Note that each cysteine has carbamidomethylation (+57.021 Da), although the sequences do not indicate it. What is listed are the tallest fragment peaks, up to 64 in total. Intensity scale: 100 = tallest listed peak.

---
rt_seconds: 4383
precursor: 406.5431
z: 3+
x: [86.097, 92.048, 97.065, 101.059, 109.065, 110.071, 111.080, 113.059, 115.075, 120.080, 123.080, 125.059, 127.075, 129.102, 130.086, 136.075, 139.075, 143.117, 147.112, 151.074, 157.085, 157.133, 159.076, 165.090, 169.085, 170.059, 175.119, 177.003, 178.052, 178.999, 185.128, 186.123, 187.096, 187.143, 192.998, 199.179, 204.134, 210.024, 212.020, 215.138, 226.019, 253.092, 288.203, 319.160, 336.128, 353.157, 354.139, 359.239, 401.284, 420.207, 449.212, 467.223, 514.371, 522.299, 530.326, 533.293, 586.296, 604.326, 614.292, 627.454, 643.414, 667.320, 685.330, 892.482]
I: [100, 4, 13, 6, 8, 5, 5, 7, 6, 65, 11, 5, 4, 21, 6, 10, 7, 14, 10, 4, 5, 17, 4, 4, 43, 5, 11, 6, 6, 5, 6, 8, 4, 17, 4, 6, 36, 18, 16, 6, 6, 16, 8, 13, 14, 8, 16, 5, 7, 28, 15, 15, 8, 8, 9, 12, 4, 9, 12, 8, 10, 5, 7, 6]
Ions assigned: none
Interpretation: not identified
Precursor neutral mass: 1216.607 Da

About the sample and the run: Sample conditions: organism: bacterioplankton community (unclassified bacteria); material: seawater, 0.2-3 µm filter fraction (free-living bacteria); setting: coastal North Sea, 1 m depth, spring phytoplankton bloom; time: sampling day 7; time of day: 9 pm (late); fraction: gel slice 19. The peptides result from digestion with trypsin. MS instrument: Q Exactive | fragmentation: HCD.